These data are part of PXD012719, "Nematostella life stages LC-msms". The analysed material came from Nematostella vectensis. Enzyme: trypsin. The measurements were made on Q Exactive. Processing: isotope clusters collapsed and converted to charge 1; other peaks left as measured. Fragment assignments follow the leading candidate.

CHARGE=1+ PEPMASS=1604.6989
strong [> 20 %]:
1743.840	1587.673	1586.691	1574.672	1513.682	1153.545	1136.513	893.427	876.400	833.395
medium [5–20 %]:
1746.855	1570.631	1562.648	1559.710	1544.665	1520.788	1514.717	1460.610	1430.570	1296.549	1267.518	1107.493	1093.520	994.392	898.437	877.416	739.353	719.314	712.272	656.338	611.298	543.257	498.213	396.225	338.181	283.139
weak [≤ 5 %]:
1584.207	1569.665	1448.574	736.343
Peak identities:
- PGGA internal, 283.14
- y2, 338.18
- PGGAI internal, 396.23
- y3, 498.21
- PYPGGA internal, 543.26
- y4, 611.30
- b6, 712.27
- y6, 739.35
- y8-NH3, 876.40
- y8, 893.43
- b10, 994.39
- b11, 1107.49
- y10-NH3, 1136.51
- y10, 1153.55
- b12, 1267.52
- y11-NH3, 1296.55
- b13, 1430.57
- precursor-H2O, 1586.69
- precursor-NH3, 1587.67
Peptide candidates:
1) SGFC(+57.02)PYPGGAIC(+57.02)YR, probability 99%
Modified residues: carbamidomethylation on C4 and carbamidomethylation on C12
Calculated monoisotopic mass: 1603.6912 Da
Mass error: +0.3 ppm
Share of listed intensity explained: 59%
Order not fixed by the main ion series: S1-C4, P5-Y6, P7-G8, G9-A10